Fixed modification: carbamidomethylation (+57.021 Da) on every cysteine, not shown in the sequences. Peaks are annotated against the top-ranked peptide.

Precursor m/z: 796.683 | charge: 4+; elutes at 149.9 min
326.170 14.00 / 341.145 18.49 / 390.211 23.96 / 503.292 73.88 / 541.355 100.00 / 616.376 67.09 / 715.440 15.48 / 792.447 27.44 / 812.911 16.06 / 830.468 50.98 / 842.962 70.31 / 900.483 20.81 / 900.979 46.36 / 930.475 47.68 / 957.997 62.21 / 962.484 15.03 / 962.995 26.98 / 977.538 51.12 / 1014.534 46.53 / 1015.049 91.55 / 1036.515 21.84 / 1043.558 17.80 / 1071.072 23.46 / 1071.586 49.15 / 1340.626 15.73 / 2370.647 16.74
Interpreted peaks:
mz,ion
541.355,y4
792.447,y14(2+)
842.962,y15(2+) +T
900.483,y16(2+) +D
957.997,y17(2+) +D
1014.534,y18(2+) +I
1071.072,y19(2+) +I
930.475,b9
1043.558,b10 +I
326.170,b3-H2O
Top candidate: TLESLTGIDIIIDDTPEVVVLSGFDPIRR (0.90)
Mods: none | Molecular formula: C142H235N35O47 | Calculated monoisotopic mass: 3182.7075 Da | Share of listed intensity explained: 42% | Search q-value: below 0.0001 | Protein match: Ribonuclease Y (rny, Q8DVK7) | Neutral mass: 3182.703 Da

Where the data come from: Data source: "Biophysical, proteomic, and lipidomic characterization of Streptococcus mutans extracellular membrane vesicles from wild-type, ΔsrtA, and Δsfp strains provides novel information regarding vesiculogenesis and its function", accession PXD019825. Sample species: Streptococcus mutans serotype C. Sample details: material: cytoplasmic membrane; medium: Terleckyj defined medium; genotype: sfp deletion. Digestion enzyme: trypsin. Run on Q Exactive HF.